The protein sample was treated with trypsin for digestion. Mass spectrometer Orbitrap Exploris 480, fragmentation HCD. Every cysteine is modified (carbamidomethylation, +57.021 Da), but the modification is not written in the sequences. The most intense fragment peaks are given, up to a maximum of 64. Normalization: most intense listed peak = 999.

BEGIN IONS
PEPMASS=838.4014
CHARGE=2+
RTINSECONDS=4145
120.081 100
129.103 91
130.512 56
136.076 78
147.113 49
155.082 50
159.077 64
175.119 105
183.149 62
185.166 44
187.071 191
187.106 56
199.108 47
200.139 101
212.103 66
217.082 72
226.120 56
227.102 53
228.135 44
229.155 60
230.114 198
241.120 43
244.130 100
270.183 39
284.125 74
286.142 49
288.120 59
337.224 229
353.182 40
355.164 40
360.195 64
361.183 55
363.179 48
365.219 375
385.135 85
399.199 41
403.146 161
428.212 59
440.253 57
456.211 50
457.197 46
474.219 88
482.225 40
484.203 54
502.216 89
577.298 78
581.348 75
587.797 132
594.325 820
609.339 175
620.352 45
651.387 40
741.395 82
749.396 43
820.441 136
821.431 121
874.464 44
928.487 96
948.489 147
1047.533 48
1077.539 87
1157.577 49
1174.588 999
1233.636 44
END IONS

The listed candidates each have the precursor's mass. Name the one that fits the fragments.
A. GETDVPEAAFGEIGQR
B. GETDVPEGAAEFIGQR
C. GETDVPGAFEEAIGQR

Which one? B, GETDVPEGAAEFIGQR.

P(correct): 99%
Ion assignments: 120.08 is imm F; 159.08 is a2; 175.12 is y1; 187.07 is b2; 284.13 is internal-PEG; 288.12 is b3; 355.16 is internal-PEGA; 360.20 is y3; 385.14 is b4-18; 403.15 is b4; 474.22 is a5; 484.20 is b5-18; 502.22 is b5; 587.80 is y11^2; 620.35 is y5; 749.40 is y6; 820.44 is y7; 948.49 is y9; 1077.54 is y10; 1174.59 is y11